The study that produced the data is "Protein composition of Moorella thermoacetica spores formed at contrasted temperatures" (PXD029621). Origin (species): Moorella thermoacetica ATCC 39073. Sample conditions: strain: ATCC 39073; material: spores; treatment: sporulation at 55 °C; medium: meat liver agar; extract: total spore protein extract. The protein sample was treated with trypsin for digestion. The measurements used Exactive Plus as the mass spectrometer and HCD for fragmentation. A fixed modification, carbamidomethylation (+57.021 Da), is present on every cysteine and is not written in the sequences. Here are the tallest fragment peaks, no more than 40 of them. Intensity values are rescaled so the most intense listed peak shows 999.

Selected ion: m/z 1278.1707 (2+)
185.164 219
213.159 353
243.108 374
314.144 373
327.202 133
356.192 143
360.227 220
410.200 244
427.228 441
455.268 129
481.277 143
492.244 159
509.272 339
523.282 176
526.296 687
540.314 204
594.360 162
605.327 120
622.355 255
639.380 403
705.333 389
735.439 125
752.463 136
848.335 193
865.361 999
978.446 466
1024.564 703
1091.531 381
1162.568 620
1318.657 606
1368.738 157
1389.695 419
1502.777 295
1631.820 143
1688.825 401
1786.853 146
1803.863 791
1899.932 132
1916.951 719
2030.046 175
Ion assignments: a2+ = 185.164 | b2+ = 213.159 | internal NQ = 243.108 | internal NQA = 314.144 | b3+ = 327.202 | internal LNQ = 356.192 | internal LNQA = 427.228 | b5-NH3+ = 509.272 | b5+ = 526.296 | b6-NH3+ = 622.355 | b6+ = 639.380 | y6+ = 705.333 | b7-NH3+ = 735.439 | b7+ = 752.463 | y7-NH3+ = 848.335 | y7+ = 865.361 | y8+ = 978.446 | y9+ = 1091.531 | y10+ = 1162.568 | y12+ = 1318.657 | y13+ = 1389.695 | y14+ = 1502.777 | y15+ = 1631.820 | y17-NH3+ = 1786.853 | y17+ = 1803.863 | y18-NH3+ = 1899.932 | y18+ = 1916.951 | y19+ = 2030.046
First choice: VLNQAILDGELAGVALICGCNNLK (very strong, 99%)
Modified residues: only the fixed ones
Chemical formula: C109H187N31O35S2
Monoisotopic mass: 2554.3247 Da
Mass error: +0.8 ppm
Matched intensity: 79%
Organism: Moorella thermoacetica
Measured neutral mass: 2554.327 Da
Order not shown by the fragments: V1-L2, Q4-A5, D8-G9, G13-V14, G19-K24